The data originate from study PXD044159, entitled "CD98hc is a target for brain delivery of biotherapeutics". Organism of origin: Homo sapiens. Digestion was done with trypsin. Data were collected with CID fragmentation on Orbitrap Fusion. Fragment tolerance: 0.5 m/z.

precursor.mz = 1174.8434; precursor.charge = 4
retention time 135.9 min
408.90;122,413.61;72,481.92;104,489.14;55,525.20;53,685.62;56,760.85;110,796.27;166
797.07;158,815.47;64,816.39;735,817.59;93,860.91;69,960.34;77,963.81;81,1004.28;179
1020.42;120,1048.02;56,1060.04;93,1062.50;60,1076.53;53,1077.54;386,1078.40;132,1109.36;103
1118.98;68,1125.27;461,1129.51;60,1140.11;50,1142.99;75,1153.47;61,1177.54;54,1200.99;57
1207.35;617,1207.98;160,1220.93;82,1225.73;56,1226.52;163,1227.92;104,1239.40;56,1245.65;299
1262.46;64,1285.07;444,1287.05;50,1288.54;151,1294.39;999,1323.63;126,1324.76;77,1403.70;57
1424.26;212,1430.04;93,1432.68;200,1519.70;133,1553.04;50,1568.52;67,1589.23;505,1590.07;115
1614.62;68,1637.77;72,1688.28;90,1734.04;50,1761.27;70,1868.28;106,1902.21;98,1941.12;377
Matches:
1. [TMT6plex]-HRIELTVDGNQVEAQSPNPASTSADTNDPVFVGGFPDDLK[TMT6plex] | 0.90
PTMs: a TMT 6/10/11-plex tag on the N-terminus and a TMT 6/10/11-plex tag on K40
Calculated mass: 4695.3458 Da
Bonds covered: 14 of 39
Taxon: Homo sapiens
Residues the ladder does not order: H1-V12, A14-Q15, P17-N18, P19-D25, T26-D28, G34-F35, P36-D38, L39-K40
Fragment matches:
  408.90 y5(2+)
  489.14 y2
  760.85 y12(2+)
  796.27 b12(2+) or b20(3+)
  816.39 y5
  860.91 b13(2+)
  960.34 b15(2+)
  1004.28 b16(2+)
  1020.42 y7
  1060.04 b28(3+)
  1077.54 y8
  1078.40 y8 M+1
  1109.36 b18(2+)
  1125.27 b30(3+)
  1207.35 b32(3+)
  1226.52 b33(3+)
  1294.39 b35(3+)
  1323.63 y10
  1324.76 y10 M+1
  1424.26 b25(2+)
  1519.70 y12
  1553.04 y28(2+)
  1589.23 b28(2+)
  1637.77 b29(2+)
  1761.27 b31(2+)
  1941.12 b35(2+)